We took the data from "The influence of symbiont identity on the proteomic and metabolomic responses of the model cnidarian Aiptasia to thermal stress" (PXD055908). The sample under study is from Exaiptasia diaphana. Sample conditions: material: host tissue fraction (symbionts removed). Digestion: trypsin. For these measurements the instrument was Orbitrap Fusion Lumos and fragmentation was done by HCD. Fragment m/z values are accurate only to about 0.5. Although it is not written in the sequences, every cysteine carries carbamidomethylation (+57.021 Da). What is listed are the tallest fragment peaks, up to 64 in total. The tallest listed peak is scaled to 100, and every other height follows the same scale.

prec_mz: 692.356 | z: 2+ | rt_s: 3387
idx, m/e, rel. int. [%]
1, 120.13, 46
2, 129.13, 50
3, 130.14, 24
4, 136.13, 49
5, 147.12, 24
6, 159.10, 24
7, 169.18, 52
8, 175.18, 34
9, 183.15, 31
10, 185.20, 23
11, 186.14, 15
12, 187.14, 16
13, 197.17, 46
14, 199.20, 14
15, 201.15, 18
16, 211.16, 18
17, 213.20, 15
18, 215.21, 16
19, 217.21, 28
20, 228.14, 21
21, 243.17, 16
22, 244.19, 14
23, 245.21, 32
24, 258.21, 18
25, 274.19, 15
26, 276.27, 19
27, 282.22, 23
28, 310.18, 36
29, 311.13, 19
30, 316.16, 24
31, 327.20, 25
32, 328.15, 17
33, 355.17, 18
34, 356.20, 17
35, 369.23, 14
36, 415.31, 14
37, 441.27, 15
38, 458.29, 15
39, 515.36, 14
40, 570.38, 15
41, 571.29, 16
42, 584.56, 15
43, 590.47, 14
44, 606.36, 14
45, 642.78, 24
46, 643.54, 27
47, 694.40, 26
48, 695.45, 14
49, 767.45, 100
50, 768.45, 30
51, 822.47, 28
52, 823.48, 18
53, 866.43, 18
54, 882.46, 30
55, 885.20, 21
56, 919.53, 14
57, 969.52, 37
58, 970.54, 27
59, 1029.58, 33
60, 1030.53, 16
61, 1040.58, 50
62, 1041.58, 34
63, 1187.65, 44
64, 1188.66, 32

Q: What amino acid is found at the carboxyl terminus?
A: R = arginine.

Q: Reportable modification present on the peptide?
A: No modifications to list.

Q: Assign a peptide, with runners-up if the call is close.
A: VPFAFQYQLDR (prob. 99%)

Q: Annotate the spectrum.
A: y1 (175.18), y5 (694.40), y6 (822.47), y7 (969.52), y8 (1040.58), y9 (1187.65), b2 (197.17), b4 (415.31), a2 (169.18), a3 (316.16), imm. F (120.13), imm. Y (136.13), y5+i (695.45), y6+i (823.48), y7+i (970.54), y8+i (1041.58), y9+i (1188.66)

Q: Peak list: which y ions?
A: y1, y5, y6, y7, y8 and y9.

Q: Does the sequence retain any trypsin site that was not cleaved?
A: Zero.